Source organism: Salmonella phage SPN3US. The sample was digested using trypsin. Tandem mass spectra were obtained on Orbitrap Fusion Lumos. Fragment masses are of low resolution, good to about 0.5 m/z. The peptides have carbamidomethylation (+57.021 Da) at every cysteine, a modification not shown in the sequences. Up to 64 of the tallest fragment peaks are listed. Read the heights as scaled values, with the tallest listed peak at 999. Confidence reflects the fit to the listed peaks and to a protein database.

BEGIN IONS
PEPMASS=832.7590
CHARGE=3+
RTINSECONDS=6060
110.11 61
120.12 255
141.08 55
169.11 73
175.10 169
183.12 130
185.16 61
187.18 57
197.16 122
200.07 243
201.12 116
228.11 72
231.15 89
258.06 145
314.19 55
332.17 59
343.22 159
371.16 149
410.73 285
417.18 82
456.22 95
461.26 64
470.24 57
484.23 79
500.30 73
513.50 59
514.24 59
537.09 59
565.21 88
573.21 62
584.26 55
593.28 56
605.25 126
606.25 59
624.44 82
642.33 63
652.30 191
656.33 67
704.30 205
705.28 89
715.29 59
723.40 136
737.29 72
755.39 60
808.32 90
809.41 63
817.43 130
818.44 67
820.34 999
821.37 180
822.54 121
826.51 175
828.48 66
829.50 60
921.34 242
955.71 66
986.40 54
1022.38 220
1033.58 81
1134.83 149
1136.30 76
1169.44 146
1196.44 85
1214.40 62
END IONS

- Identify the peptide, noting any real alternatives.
  AEGILGTIAGDDTIFTTPASGFSVR
Reliability: 99%

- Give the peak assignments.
  120.12 → immonium F
175.10 → y1
183.12 → b2-H2O
258.06 → b3
343.22 → y3-H2O or a4
371.16 → b4
410.73 → y8^2
456.22 → a5
461.26 → y9^2
484.23 → b5
565.21 → y5
624.44 → b7-H2O
642.33 → b7
652.30 → y6
723.40 → y7
737.29 → b8-H2O
755.39 → b8
808.32 → b9-H2O
820.34 → y8
821.37 → y8 isotope
826.51 → b9
921.34 → y9
1022.38 → y10
1169.44 → y11
1196.44 → b13-H2O
1214.40 → b13

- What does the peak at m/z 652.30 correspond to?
  You are looking at y6 at m/z 652.30, which corresponds to the last 6 residues (SGFSVR), charge 1+.